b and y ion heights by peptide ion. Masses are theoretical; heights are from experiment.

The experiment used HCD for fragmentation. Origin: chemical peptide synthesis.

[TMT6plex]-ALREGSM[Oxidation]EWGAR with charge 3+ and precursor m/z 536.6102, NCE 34
175.119;100 y1
285.700;33 b3++
303.178;33 y3
489.257;100 y4
560.287;33 b8++

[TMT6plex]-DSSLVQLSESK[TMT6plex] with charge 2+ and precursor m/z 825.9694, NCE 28
345.197;68 b1
376.276;33 y1
432.229;18 b2
463.308;56 y2
510.300;11 y7++
519.261;24 b3
592.350;24 y3
632.345;55 b4
679.382;80 y4
731.414;100 b5
792.466;53 y5
859.472;62 b6
920.525;63 y6
972.556;39 b7
1019.593;31 y7
1059.588;13 b8
1132.677;11 y8
1188.631;24 b9
1219.710;14 y9
1275.663;9 b10
1306.742;38 y10

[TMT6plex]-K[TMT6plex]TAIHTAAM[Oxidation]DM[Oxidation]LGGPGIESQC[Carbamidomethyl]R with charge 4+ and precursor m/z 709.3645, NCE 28
175.119;8 y1
335.150;4 y2
418.264;4 b8+++
463.208;4 y3
467.276;6 b9+++
473.724;52 y8++
502.235;19 y9++
505.618;75 b10+++
530.746;6 y10++
550.240;21 y4
554.630;100 b11+++
555.855;4 b6++
587.288;6 y11++
591.374;6 b7++
592.325;23 b12+++
611.332;27 b13+++
626.893;12 b8++
630.339;23 b14+++
679.283;38 y5
681.697;12 b16+++
700.410;17 b9++
757.924;21 b10++
792.367;8 y6
831.441;23 b11++
849.388;12 y7
887.983;12 b12++
916.494;13 b13++
945.005;25 b14++
946.441;31 y8
1003.463;19 y9
1060.484;33 y10
1173.568;10 y11

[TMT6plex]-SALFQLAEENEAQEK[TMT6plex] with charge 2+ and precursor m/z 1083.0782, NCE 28
317.202;25 b1
376.276;65 y1
388.239;61 b2
501.323;91 b3
505.318;37 y2
633.377;32 y3
648.392;64 b4
704.414;48 y4
776.450;100 b5
833.457;17 y5
889.534;68 b6
947.500;37 y6
960.572;43 b7
1076.542;36 y7
1089.614;32 b8
1205.585;40 y8
1218.657;23 b9
1276.622;70 y9
1332.700;10 b10
1389.706;43 y10
1461.742;19 b11
1517.765;24 y11
1532.779;11 b12
1660.838;8 b13
1664.833;25 y12
1777.917;7 y13
1789.881;8 b14
1848.954;6 y14

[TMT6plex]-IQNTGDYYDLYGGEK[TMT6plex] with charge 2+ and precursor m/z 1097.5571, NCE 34
343.254;66 b1
376.276;59 y1
471.313;50 b2
505.318;15 y2
562.340;31 y3
585.356;28 b3
619.361;74 y4
686.403;23 b4
743.425;10 b5
782.425;46 y5
858.452;100 b6
895.509;95 y6
1010.536;26 y7
1021.515;21 b7
1173.599;20 y8
1184.578;12 b8
1299.605;68 b9
1336.662;44 y9
1412.690;14 b10
1451.689;7 y10
1508.711;13 y11
1575.753;13 b11
1609.758;8 y12
1632.774;4 b12
1723.801;7 y13
1818.838;5 b14
1851.860;5 y14

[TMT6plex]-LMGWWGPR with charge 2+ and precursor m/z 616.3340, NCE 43
175.119;35 y1
272.172;24 y2
329.193;33 y3
343.254;94 b1
474.295;43 b2
515.273;19 y4
531.316;100 b3
701.352;6 y5
717.396;49 b4
758.373;16 y6
889.414;27 y7
903.475;9 b5
960.496;8 b6

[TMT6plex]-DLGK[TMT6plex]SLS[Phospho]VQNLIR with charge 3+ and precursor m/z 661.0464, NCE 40
175.119;100 y1
288.203;13 y2
345.197;73 b1
401.287;11 y3
436.784;23 b4++
458.281;17 b2
480.300;26 b5++
515.330;17 y4
536.842;23 b6++
643.389;15 y5
733.918;5 y10++
742.457;53 y6
790.926;4 b10++
847.468;4 b11++

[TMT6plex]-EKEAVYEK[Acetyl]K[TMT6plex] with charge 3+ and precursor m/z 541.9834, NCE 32
273.694;18 y2++
308.679;17 b3++
338.216;11 y3++
344.197;13 b4++
376.276;100 y1
393.732;8 b5++
419.747;46 y4++
475.263;2 b6++
487.308;26 b2
546.381;96 y2
616.350;26 b3
675.424;67 y3
687.387;67 b4
786.456;64 b5
838.487;81 y4
937.556;8 y5
949.519;8 b6
1078.562;3 b7

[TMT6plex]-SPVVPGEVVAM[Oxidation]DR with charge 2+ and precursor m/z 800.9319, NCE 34
175.119;37 y1
290.146;5 y2
317.202;100 b1
495.240;2 y9++
508.218;2 y4
513.323;40 b3
544.774;2 y10++
612.392;80 b4
706.355;5 y6
892.419;2 y8
895.509;12 b7
989.472;35 y9
994.577;9 b8
1088.541;6 y10
1093.646;8 b9
1164.683;2 b10
1284.662;22 y12
1426.745;3 b12

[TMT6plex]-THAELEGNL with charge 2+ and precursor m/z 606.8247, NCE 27
132.102;2 y1
246.145;16 y2
303.166;11 y3
331.218;2 b1
334.682;33 b4++
391.224;43 b5++
432.209;9 y4
455.745;94 b6++
468.277;13 b2
484.256;64 b7++
539.314;13 b3
541.277;100 b8++
545.293;6 y5
668.357;37 b4
674.336;2 y6
745.373;2 y7
781.441;31 b5
910.483;26 b6
967.505;19 b7
1081.548;3 b8

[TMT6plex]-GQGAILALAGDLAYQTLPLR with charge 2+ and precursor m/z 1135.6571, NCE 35
175.119;19 y1
287.192;19 b1
288.203;2 y2
385.256;30 y3
415.250;30 b2
472.272;25 b3
498.340;11 y4
543.309;98 b4
599.388;8 y5
656.393;100 b5
727.446;10 y6
769.477;83 b6
840.514;84 b7
890.509;11 y7
953.598;50 b8
961.547;11 y8
1024.635;32 b9
1074.631;94 y9
1081.657;7 b10
1189.658;11 y10
1196.684;50 b11
1246.679;47 y11
1309.768;13 b12
1317.716;58 y12
1380.805;19 b13
1430.800;46 y13
1501.837;68 y14
1543.868;7 b14
1614.921;61 y15
1671.927;5 b15
1728.005;23 y16
1772.974;4 b16
1799.043;9 y17
1856.064;19 y18
1886.058;5 b17
1984.123;4 y19